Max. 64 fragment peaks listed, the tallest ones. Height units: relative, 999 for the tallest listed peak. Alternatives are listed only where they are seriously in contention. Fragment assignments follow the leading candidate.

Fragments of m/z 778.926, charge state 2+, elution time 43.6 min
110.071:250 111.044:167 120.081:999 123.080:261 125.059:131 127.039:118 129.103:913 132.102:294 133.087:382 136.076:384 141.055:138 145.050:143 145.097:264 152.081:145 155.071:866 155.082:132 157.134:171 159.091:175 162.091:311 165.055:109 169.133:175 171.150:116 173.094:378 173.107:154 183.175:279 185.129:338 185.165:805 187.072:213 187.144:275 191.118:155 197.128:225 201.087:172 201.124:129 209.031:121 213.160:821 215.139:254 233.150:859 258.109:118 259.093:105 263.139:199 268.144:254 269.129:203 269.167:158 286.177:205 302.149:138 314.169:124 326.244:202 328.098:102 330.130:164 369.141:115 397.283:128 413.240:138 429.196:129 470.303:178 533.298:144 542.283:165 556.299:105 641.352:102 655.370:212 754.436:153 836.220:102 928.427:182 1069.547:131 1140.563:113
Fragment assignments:
132.102,y1 +L
233.150,y2 +T
213.160,b2 +VI
326.244,b3 +I
397.283,b4 +A
655.370,b6 +EE
754.436,b7 +V
1069.547,b10 +EGE
215.139,y2-H2O
286.177,y3-H2O
470.303,y5-H2O
185.165,a2
258.109,int. GEA
314.169,int. IAE
330.130,int. AEE
429.196,int. AEEV
Match: VIIAEEVEGEALATL - very strong
Modified residues: none
Molecular formula: C69H117N15O25
Monoisotopic mass: 1555.8345 Da
Matched intensity: 30%
Bonds covered: 8 of 14
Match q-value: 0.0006
From protein: Chaperonin GroEL (groEL, A0A0K2G9S5)
Residues: 247-261

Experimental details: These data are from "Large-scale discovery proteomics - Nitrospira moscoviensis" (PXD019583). Sample source (organism): Nitrospira moscoviensis. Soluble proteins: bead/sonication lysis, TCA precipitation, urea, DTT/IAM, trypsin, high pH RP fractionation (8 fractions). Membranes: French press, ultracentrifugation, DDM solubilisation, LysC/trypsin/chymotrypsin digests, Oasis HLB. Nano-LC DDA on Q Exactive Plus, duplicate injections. The sample: strain: M-1; genome: NZ_CP011801.1; material: cells; medium: NOB mineral salts medium with nitrite; setting: membrane bioreactor, steady state; extract: membrane protein fraction (DDM solubilised). The proteins were cleaved with chymotrypsin.